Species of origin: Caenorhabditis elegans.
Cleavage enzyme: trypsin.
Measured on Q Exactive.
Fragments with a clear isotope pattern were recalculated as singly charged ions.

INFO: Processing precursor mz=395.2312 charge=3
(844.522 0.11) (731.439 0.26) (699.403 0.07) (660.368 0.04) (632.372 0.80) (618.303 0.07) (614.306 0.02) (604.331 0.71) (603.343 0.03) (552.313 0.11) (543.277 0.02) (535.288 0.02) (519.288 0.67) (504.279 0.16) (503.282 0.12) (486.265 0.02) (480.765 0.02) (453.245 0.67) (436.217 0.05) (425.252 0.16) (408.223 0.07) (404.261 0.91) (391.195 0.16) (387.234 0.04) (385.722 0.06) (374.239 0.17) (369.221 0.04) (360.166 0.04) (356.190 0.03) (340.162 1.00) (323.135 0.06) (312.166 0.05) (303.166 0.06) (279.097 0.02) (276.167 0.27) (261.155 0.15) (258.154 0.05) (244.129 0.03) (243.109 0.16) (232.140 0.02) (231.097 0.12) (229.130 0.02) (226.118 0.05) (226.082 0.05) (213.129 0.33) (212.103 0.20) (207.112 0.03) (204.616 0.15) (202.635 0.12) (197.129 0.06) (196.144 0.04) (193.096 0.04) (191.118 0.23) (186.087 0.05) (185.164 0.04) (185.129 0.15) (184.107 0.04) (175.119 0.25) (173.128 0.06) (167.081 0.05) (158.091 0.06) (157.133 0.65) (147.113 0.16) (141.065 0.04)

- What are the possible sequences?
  {"PNQIVLDTRK": "99%"}

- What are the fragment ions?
  340.16 [b3], 404.26 [y3], 632.37 [y5], 519.29 [y4], 453.25 [b4], 731.44 [y6], 212.10 [b2], 243.11 [internal-NQ], 147.11 [y1], 425.25 [a4], 202.64 [y3^2], 844.52 [y7], 552.31 [b5], 323.14 [b3-17], 436.22 [b4-17], 312.17 [a3], 258.15 [internal-TR], 387.23 [y3-17], 184.11 [a2], 356.19 [internal-NQI], 535.29 [b5-17], 486.27 [internal-LDTR]

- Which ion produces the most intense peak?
  The signal at m/z 340.162 corresponds to b3, namely the first 3 residues (PNQ), charge 1+.

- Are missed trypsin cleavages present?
  Cleavage did not occur after R9; the total is 1.

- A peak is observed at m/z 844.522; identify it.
  The ion y7 accounts for m/z 844.522: the last 7 residues (IVLDTRK), charge 1+.